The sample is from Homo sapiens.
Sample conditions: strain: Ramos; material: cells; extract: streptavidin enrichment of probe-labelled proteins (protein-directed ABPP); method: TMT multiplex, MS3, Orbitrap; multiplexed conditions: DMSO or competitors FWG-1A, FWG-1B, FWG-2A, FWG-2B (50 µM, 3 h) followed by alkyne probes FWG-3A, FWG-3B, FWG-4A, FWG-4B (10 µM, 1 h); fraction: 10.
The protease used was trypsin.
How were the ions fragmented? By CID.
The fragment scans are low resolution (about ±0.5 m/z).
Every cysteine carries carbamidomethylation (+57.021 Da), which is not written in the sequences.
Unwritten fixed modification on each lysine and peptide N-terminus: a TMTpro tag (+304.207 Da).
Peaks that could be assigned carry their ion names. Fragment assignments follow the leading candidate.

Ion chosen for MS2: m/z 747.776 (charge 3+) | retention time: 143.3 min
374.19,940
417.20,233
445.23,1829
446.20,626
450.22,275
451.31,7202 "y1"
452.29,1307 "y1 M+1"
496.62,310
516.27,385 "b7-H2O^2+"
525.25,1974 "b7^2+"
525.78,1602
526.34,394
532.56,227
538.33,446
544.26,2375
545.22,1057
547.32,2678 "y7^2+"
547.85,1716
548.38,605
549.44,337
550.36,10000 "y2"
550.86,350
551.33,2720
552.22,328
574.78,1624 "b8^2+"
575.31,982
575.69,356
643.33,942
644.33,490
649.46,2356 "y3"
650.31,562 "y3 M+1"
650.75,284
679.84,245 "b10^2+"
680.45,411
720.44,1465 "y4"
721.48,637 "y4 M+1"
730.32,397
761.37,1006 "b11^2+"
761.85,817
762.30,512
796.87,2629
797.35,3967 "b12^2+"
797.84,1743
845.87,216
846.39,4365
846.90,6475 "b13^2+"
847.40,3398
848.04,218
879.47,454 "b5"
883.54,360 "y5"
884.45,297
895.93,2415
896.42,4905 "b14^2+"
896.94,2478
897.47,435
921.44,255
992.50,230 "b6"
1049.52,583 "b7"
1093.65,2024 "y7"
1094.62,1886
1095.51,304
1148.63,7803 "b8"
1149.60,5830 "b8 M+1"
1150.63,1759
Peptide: SMLDQLGVPLYAVVK (0.99)
PTMs: only the fixed ones
Formula: C91[13C]14H175N19[15N]4O27S
Monoisotopic mass: 2240.3100 Da
Explained intensity: 59%
Bonds covered: 9 of 14
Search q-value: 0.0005
Taxon: Homo sapiens
Measured neutral mass: 2240.306 Da
Residues whose order the peaks leave open: S1-Q5, P9-L10